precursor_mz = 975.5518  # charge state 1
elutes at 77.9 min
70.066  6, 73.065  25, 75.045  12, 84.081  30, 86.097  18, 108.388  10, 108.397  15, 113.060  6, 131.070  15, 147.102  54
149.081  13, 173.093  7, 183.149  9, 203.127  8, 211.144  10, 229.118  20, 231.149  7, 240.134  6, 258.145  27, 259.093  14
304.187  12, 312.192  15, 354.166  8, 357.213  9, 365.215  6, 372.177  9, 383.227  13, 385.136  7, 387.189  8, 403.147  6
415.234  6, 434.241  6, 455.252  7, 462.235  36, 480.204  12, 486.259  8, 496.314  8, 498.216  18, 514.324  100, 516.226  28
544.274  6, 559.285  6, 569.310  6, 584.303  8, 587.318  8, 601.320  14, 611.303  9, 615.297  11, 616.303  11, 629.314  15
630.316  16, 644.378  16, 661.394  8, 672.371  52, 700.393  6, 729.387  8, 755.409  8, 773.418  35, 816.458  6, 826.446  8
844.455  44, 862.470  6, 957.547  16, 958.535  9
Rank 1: KEGFPITAI
How sure: 0.65
Next best: KEGFPITAL 0.35
The I/L forms fit the peaks equally well.
Annotation for the leading candidate: {"70.066": "immonium P", "84.081": "immonium K-NH3", "86.097": "immonium L/I", "173.093": "int. TA", "183.149": "int. PI-CO", "211.144": "int. PI", "258.145": "b2", "304.187": "y3", "312.192": "int. PIT", "383.227": "int. PITA", "415.234": "int. GFPI", "434.241": "a4", "462.235": "b4", "496.314": "y5-H2O", "514.324": "y5", "559.285": "b5", "644.378": "a6", "661.394": "y6", "672.371": "b6", "755.409": "b7-H2O", "773.418": "b7", "816.458": "a8", "826.446": "b8-H2O", "844.455": "b8", "957.547": "precursor-H2O", "958.535": "precursor-NH3"}

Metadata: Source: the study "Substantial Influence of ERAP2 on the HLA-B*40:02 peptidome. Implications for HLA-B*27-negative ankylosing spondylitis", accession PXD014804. Sample species: Homo sapiens. Keep in mind that nobody digested this sample with a protease before measuring it. Instrument and fragmentation method: Q Exactive, HCD.